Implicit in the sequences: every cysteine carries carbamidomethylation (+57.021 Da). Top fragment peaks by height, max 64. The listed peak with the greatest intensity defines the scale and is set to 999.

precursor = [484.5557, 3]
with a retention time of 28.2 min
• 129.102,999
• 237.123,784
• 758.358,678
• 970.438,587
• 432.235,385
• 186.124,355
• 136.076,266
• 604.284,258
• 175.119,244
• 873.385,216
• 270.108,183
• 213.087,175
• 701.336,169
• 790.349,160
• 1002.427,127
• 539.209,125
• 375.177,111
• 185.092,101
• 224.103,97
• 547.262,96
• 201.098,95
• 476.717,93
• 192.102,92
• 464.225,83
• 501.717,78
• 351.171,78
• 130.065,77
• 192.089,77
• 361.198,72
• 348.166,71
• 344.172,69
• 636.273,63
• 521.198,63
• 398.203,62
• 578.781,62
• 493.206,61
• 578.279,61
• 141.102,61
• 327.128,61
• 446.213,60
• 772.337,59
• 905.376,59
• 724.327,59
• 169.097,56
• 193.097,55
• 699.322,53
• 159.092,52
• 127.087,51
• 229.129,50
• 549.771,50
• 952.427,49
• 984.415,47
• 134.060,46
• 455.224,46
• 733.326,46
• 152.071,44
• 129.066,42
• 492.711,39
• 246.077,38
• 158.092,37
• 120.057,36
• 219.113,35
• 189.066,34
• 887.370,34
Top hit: unknown
Precursor neutral mass: 1450.645 Da

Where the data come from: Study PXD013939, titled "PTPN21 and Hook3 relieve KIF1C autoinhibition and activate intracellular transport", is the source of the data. Organism(s): Homo sapiens. Crosslinking mass spectrometry of purified recombinant human KIF1C-GFP to probe intramolecular autoinhibitory contacts between motor domain and stalk. KIF1C was crosslinked alone at physiological salt, alone at high salt, or together with the PTPN21 FERM domain, using BS3 or EDC crosslinkers. Purified KIF1C-GFP (with or without PTPN21-FERM) crosslinked with BS3 or EDC/sulfo-NHS, quenched, reduced, alkylated, trypsin digested, C18 stage-tip desalted; nano LC-MS/MS on Orbitrap Fusion, HCD, top speed mode. Sample conditions: material: purified recombinant KIF1C-GFP with PTPN21 FERM domain; treatment: PTPN21 FERM domain; salt: 150 mM NaCl. Digestion was done with trypsin. Instrument used: Orbitrap Fusion.